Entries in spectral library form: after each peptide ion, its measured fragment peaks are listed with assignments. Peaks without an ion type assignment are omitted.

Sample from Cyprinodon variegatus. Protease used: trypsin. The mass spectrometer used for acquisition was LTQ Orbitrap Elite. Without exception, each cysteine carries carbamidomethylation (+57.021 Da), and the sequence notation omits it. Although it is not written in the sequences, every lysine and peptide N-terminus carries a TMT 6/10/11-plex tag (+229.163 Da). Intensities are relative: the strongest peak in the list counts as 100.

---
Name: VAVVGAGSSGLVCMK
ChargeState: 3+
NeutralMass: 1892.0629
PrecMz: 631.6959
mz_values: [133.043,145.060,186.087,230.170,258.145,260.107,301.244,329.239,334.176,376.276,400.276,471.349,499.344,507.316,570.416,598.412,655.434,667.347,698.474,726.472,766.415,783.493,852.507,870.526,879.495,929.555,936.513,939.542,957.558,996.569,1014.577,1127.657]
intensity_values: [5,3,4,40,3,3,5,14,4,46,34,9,66,34,3,51,100,79,5,47,34,37,3,8,4,4,4,4,9,8,25,8]
ann: ["imm. C(cam)","internal-GS","internal-GAG","intact tag","internal-SGL","internal-VC","a1","b1","y3^2","y1","b2","a3","b3","y2","a4","b4","b5","y3","a6","b6","y4","b7","b8-H2O","b8","y5","a9","y6","b9-H2O","b9","b10-H2O","b10","b11"]
Certainty: 0.99

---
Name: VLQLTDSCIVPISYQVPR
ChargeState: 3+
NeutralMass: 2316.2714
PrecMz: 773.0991
mz_values: [133.043,136.076,183.150,211.145,230.171,255.146,272.171,298.177,329.239,442.322,480.271,570.382,683.464,749.392,784.510,899.536,959.529,986.572]
intensity_values: [8,9,20,7,20,11,15,14,17,31,8,73,47,27,12,19,100,11]
ann: ["imm. C(cam)","imm. Y","internal-PI-CO","internal-PI","intact tag","y2-NH3","y2","internal-PIS","b1","b2","y8^2","b3","b4","y6","b5","b6","y8","b7"]
Certainty: 0.99

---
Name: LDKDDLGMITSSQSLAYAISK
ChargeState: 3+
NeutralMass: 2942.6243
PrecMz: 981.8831
mz_values: [136.076,201.124,216.098,230.170,235.108,272.162,376.276,458.281,463.308,576.392,579.842,647.428,780.939,810.494,815.446,859.464,881.533,930.566,966.510,994.611,1045.589,1081.637,1158.675,1215.694,1318.742,1346.728,1459.815,1542.853]
intensity_values: [5,3,6,53,5,4,23,11,45,20,5,27,13,23,4,9,18,20,9,5,70,8,4,85,33,100,55,14]
ann: ["imm. Y","internal-SL","internal-SQ","intact tag","internal-AY","internal-SLA","y1","b2","y2","y3","b6^2","y4","b10^2","y5","b11-H2O^2","b12-NH3^2","y6","b4","b14-H2O^2","y7","b5","y8","b6","b7","a8","b8","b9","b10-H2O"]
Certainty: 0.99